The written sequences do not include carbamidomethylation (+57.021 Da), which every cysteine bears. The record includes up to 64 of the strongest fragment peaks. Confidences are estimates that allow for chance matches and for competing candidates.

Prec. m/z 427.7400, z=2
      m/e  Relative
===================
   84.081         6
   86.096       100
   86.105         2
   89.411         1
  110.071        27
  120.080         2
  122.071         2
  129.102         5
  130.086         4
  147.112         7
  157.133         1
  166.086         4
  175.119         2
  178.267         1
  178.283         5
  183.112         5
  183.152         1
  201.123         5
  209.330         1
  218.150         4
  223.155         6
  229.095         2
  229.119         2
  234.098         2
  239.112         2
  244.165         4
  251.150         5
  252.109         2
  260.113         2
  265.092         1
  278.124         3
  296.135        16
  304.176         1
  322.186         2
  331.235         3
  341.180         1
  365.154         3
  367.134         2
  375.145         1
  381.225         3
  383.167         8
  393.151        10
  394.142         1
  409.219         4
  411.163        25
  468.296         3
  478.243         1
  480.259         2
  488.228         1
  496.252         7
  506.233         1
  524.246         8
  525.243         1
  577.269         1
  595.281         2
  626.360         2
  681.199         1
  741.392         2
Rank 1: IDGTHIAK
Confidence: 0.85
Alternative assignments: none of these (0.15)
Modifications: none
Calculated monoisotopic mass: 853.4658 Da
Share of listed intensity explained: 76%
Source protein: Glucose-6-phosphate isomerase (GPI, P06744)
Position in protein: 187-194
Protein's organism: Homo sapiens
Measured neutral mass: 853.465 Da
Order taken from the database: G3-T4
Explained peaks: 147.11 y1 | 218.15 y2 | 331.24 y3 | 468.30 y4 | 626.36 y6 | 741.39 y7 | 229.12 b2 | 524.25 b5 | 129.10 y1-H2O | 130.09 y1-NH3 | 506.23 b5-H2O | 201.12 a2 | 496.25 a5 | 223.16 HI-CO internal | 239.11 TH internal | 251.15 HI internal | 278.12 GTH-H2O internal | 296.14 GTH internal | 322.19 HIA internal | 409.22 GTHI internal | 411.16 DGTH internal | 84.08 Imm-K-NH3 | 86.10 Imm-L/I | 110.07 Imm-H

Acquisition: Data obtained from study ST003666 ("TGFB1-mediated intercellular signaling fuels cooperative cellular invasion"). The specimen is from Homo sapiens. Experimental condition: material: conditioned medium; strain: follower subpopulation. The peptides come from proteins digested with trypsin. Measured on Thermo Orbitrap Fusion Lumos Tribrid (HCD).